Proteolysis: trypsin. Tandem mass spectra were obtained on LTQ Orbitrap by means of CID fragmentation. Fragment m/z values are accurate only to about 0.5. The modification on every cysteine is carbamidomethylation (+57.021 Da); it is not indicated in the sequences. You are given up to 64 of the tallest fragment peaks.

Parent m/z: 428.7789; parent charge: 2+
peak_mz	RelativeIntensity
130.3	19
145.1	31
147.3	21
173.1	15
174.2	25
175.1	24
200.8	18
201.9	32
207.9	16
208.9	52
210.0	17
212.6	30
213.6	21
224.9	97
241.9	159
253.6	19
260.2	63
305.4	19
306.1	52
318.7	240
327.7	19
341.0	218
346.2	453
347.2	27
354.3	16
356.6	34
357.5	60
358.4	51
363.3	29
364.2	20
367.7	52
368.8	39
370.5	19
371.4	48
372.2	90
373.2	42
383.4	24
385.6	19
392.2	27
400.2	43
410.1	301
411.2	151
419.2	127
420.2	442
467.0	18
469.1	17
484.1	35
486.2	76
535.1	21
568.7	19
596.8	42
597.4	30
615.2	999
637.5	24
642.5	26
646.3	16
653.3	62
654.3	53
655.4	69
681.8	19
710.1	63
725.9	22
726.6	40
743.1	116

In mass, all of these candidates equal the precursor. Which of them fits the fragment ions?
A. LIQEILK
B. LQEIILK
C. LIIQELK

(B)

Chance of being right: 99%
Explained peaks:
- b2-NH3, 224.9
- b2, 241.9
- y6^2+, 372.2
- b4, 484.1
- y4, 486.2
- y5, 615.2
- y6, 743.1